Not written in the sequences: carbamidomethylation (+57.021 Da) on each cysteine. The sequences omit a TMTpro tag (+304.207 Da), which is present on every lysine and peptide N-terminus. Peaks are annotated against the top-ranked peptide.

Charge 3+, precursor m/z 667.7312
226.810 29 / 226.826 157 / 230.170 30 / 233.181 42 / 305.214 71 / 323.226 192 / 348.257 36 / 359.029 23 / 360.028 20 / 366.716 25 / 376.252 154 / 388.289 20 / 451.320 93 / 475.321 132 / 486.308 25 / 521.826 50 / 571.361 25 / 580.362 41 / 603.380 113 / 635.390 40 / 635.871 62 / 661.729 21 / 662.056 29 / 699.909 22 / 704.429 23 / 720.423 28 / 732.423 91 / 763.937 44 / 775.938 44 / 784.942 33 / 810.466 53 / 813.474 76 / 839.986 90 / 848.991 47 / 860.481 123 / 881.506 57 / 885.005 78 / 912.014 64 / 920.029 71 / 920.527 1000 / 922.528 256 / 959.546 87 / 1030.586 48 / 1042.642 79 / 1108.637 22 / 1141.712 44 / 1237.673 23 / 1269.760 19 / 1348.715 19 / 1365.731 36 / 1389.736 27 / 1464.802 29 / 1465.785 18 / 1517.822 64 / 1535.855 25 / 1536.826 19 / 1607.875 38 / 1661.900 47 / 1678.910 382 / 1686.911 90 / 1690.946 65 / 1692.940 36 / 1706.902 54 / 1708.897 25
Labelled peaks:
451.320	y1
580.362	y2
1269.760	y6
635.390	y6++
699.909	y7++
813.474	y9++
376.252	b1
603.380	b3
732.423	b4
366.716	b4++
775.938	b9++
348.257	a1
661.729	p-H2O+++
662.056	p-NH3+++
305.214	tag ion
Candidate: ARAEKAADEK (confidence 0.80) or anything else (confidence 0.20)
Measured neutral mass: 2000.172 Da

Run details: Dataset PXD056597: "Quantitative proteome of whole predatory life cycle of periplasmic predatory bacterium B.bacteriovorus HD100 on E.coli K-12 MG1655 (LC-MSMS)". The origin of the sample is Bdellovibrio bacteriovorus HD100. Recorded for this sample: strain: HD100 and K-12 MG1655; material: cell pellet; genotype: wild type; medium: Ca/HEPES buffer. Enzymatic digestion was performed using trypsin. Note that the instrument was Orbitrap Fusion Lumos.